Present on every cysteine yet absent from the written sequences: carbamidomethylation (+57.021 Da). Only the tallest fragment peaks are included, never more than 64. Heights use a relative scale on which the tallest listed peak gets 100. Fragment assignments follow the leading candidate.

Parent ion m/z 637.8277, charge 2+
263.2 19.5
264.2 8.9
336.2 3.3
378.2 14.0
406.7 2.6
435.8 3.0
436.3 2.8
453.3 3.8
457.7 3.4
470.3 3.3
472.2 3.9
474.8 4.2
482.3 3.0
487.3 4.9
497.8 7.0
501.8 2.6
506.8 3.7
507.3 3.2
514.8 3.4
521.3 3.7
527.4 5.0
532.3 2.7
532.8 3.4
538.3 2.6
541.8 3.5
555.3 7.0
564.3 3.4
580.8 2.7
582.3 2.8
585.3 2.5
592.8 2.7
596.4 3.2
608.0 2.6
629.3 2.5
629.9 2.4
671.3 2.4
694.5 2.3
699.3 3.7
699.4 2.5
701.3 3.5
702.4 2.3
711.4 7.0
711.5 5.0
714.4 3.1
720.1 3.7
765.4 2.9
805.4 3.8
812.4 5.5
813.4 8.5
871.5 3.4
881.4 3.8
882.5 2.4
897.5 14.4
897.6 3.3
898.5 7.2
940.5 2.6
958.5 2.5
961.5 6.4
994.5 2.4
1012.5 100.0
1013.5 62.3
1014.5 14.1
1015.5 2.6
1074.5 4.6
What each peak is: {"263.2": "y(2)", "378.2": "y(3)", "453.3": "b(4)-NH3", "470.3": "b(4)", "527.4": "b(5)", "564.3": "y(4)", "596.4": "a(6)", "694.5": "b(7)-NH3", "711.4": "b(7)", "805.4": "y(7)", "897.5": "b(8)", "961.5": "y(8)", "994.5": "b(9)-H2O", "1012.5": "b(9)", "1013.5": "b(9) 13C", "1074.5": "y(9)"}
Top hit: SLLRGPSWDPF [confident]
Modifications: none
Precursor mass error: -3.7 ppm
Share of listed intensity explained: 58%
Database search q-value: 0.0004

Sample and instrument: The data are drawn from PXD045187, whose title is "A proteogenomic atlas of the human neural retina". Sample species: Homo sapiens. Recorded for this sample: material: neural retina; clinical group: healthy (no visual impairment). enzyme=chymotrypsin. The experiment used timsTOF Pro 2 as its mass spectrometer. Fragments were measured at unit resolution, so match them within 0.5 m/z.